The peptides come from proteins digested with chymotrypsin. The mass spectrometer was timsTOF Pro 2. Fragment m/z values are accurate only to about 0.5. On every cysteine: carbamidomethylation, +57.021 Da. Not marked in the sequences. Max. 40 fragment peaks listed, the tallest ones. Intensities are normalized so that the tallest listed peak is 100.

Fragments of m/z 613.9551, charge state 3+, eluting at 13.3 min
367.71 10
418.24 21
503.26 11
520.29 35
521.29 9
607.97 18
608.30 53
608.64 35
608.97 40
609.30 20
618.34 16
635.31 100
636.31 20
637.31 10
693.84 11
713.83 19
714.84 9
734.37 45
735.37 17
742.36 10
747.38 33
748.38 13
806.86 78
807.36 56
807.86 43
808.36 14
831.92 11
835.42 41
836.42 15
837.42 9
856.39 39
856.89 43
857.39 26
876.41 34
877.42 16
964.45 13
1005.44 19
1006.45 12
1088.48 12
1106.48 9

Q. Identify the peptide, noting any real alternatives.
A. KVGEGFEEETVDGRKC
Estimated probability: 0.99

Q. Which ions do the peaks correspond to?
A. 520.29 -> y(4); 635.31 -> y(5); 734.37 -> y(6); 367.71 -> y(6)++; 835.42 -> y(7); 418.24 -> y(7)++; 964.45 -> y(8); 713.83 -> y(12)++; 806.86 -> y(14)++; 856.39 -> y(15)++; 618.34 -> b(6); 747.38 -> b(7); 876.41 -> b(8); 1005.44 -> b(9); 1106.48 -> b(10); 1088.48 -> b(10)-H2O; 503.26 -> b(9)++ or y(4)-NH3; 608.30 -> parent-H2O+++; 521.29 -> y(4) M+1; 636.31 -> y(5) M+1; 735.37 -> y(6) M+1; 748.38 -> b(7) M+1; 836.42 -> y(7) M+1; 877.42 -> b(8) M+1; 1006.45 -> b(9) M+1

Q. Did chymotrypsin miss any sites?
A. Yes; the enzyme missed 1, after F6.

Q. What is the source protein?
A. Cellular retinoic acid-binding protein 1 (CRABP1, P29762), residues 67 to 82.

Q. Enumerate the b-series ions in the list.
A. b6, b7, b8, b9 and b10.